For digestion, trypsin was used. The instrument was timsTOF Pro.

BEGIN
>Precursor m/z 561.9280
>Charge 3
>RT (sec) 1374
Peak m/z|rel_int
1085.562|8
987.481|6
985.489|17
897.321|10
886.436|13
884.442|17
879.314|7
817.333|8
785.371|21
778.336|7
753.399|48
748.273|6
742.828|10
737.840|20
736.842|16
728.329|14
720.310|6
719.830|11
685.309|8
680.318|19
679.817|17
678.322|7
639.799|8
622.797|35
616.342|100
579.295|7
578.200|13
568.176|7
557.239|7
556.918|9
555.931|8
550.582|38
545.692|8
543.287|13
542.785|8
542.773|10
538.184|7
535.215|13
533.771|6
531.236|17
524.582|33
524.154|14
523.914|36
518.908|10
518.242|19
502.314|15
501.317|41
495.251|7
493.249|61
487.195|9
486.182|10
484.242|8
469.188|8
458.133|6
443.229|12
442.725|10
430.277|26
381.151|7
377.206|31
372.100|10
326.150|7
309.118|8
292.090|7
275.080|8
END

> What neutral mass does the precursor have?
The expression (m/z − 1.00728) × 3 evaluates to 1682.762 Da.

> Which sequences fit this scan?
NPNNC[+57.0215]VTMHDAGVVR, probability 0.99

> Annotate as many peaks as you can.
430.277 y4+, 501.317 y5+, 616.342 y6+, 753.399 y7+, 377.206 y7++, 884.442 y8+, 442.725 y8++, 985.489 y9+, 493.249 y9++, 542.785 y10++, 622.797 y11++, 679.817 y12++, 736.842 y13++, 785.371 y14++, 523.914 y14+++, 326.150 b3+, 484.242 y9-H2O++, 533.771 y10-H2O++, 728.329 y13-NH3++, 309.118 b3-NH3+, 555.931 parent-H2O+++, 275.080 NC[+57.0215] internal, 381.151 HDAG internal, 680.318 y12++ iso1